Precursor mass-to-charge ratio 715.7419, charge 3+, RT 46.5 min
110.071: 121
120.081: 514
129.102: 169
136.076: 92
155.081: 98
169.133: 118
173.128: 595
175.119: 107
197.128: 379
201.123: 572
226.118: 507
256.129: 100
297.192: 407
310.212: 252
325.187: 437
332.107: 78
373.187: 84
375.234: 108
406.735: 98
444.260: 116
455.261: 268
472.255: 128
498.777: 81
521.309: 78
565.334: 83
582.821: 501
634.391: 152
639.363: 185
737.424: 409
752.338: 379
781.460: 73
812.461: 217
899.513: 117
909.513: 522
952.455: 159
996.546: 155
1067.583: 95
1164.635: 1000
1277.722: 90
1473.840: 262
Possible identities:
- TVFPGAVPVLPASPPPKDSLR (almost certain)
Elemental formula: C100H161N25O27; Calculated monoisotopic mass: 2144.1994 Da; Protein match: Epidermal growth factor receptor substrate 15-like 1 (EPS15L1, Q9UBC2)
Peak assignments:
imm(F)	120.08
int PG	155.08
int VP-CO	169.13
a2	173.13
y1	175.12
int VP	197.13
b2	201.12
int PGA	226.12
int PAS	256.13
int PVL	310.21
int PGAV	325.19
int FPGA	373.19
y3	375.23
y7²⁺	406.74
y8²⁺	455.26
y4-H2O	472.26
y9²⁺	498.78
int PGAVPV	521.31
int PVLPAS	565.33
y11²⁺	582.82
y12²⁺	639.36
y14²⁺	737.42
y7	812.46
y18²⁺	899.51
y8	909.51
y9	996.55
y10	1067.58
y11	1164.64
y12	1277.72
y14	1473.84

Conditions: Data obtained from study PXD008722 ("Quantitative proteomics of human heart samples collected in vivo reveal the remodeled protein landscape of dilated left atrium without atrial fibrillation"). Organism(s): Homo sapiens. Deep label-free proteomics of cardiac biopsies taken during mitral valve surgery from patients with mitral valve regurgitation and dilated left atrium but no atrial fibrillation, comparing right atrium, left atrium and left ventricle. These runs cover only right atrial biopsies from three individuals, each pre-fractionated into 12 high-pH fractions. Sample conditions: material: right atrium biopsy; clinical group: mitral valve regurgitation; fraction: 5. The protein sample was treated with trypsin for digestion. Note that the data were acquired on Q Exactive with HCD fragmentation.